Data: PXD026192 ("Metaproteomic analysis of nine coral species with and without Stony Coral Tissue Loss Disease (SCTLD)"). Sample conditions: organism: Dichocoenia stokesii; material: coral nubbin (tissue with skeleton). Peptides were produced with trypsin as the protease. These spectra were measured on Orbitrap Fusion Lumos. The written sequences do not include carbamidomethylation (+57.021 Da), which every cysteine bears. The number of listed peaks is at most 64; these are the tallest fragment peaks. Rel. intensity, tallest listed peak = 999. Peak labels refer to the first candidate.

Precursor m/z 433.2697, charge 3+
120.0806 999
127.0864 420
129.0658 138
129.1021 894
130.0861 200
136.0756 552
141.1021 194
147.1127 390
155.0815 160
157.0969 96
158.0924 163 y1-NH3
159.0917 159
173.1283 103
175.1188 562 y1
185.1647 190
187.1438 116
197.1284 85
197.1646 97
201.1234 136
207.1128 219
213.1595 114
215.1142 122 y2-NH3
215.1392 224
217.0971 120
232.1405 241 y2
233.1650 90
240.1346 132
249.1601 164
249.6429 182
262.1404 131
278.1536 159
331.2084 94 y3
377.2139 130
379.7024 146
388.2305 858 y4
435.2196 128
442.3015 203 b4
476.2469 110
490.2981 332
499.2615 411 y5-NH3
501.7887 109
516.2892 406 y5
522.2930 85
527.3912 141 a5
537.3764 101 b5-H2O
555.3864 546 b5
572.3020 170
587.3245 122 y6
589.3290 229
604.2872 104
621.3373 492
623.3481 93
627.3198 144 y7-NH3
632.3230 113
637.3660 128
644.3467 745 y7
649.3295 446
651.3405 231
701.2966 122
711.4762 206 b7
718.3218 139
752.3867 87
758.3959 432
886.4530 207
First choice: KTLVLVGAQGVGR [99%]
Mods: none
Theoretical neutral mass: 1296.7878 Da
Bond coverage: 9 of 12
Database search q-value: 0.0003
Observed mass: 1296.787 Da